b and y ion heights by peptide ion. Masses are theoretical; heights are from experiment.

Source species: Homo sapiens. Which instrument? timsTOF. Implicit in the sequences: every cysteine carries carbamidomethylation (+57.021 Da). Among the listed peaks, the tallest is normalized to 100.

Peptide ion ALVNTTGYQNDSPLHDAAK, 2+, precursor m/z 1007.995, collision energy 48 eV
398.240 62 b4
404.214 9 y4
654.357 56 y6
820.420 23 b8
1067.512 100 y10
1177.548 65 b11

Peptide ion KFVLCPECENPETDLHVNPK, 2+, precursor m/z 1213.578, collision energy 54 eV
358.208 100 y3
375.239 67 b3
488.323 58 b4
594.336 56 y5
648.354 51 b5
707.420 72 y6
874.449 55 b7
1149.590 39 y10

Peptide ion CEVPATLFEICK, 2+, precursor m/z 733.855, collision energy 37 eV
290.081 100 b2
307.143 46 y2
389.149 62 b3
420.228 72 y3
549.270 17 y4
557.239 56 b5
658.286 19 b6
696.339 42 y5
809.423 20 y6
910.470 29 y7
981.507 46 y8
1078.560 95 y9
1160.566 32 b10
1177.629 18 y10

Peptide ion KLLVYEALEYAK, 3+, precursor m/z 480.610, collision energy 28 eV
347.692 27 y6^2
381.213 100 y3
454.339 35 b4
510.256 47 y4
617.402 38 b5
623.340 82 y5
647.358 64 b11^2
694.377 50 y6
746.445 59 b6
817.482 43 b7
986.483 22 y8

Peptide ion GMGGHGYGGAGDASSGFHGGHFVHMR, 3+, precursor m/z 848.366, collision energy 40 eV
413.711 56 y6^2
440.171 51 b5
443.218 15 y3
497.193 33 b6
509.196 36 b12^2
539.262 40 y9^2
542.287 9 y4
612.796 40 y10^2
641.307 53 y11^2
660.256 23 b7
660.257 39 b16^2
684.823 32 y12^2
689.355 57 y5
717.277 12 b8
728.339 100 y13^2
733.791 17 b17^2
763.857 98 y14^2
774.299 4 b9
802.321 31 b18^2
826.414 20 y6
830.831 31 b19^2
845.336 31 b10
849.881 20 y16^2
859.342 42 b20^2
883.436 28 y7
885.400 20 y17^2
913.911 44 y18^2
940.457 69 y8
942.421 24 y19^2
1001.406 49 b22^2
1017.384 20 b12
1023.953 26 y20^2
1050.940 40 b23^2
1052.464 63 y21^2
1077.516 17 y9
1119.470 56 b24^2
1262.485 24 b15
1319.507 17 b16
1368.638 20 y12
1466.575 31 b17
1603.634 14 b18

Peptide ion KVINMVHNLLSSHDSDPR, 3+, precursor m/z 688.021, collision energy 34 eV
272.172 100 y2
474.231 38 y4
726.317 57 y6
737.403 31 b13^2
822.465 27 b7
895.946 52 b16^2
900.381 52 y8
967.481 80 y17^2
1049.592 44 b9

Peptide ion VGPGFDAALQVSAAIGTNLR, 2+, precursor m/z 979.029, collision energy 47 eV
402.246 100 y3
560.315 44 y5
573.267 64 b6
715.341 73 b8
815.473 60 y8
828.425 50 b9
902.505 45 y9
1001.574 8 y10
1055.552 93 b11
1129.632 44 y11
1454.764 85 b16

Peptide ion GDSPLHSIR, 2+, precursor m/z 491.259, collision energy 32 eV
288.203 23 y2
357.140 48 b4
375.235 83 y3
512.294 100 y4
625.378 88 y5
722.431 59 y6
809.463 16 y7
924.490 20 y8

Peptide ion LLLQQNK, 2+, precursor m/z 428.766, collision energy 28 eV
261.156 86 y2
389.214 75 y3
517.273 87 y4
630.357 100 y5
710.420 72 b6
743.441 52 y6

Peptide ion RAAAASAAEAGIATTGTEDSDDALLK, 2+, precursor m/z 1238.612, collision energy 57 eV
260.197 97 y2
444.318 100 y4
761.404 54 y7
799.406 26 b9
927.464 61 b11
1040.548 41 b12

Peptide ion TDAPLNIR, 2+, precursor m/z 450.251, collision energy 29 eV
402.246 25 y3
515.330 58 y4
612.383 100 y5
683.420 40 y6
798.447 38 y7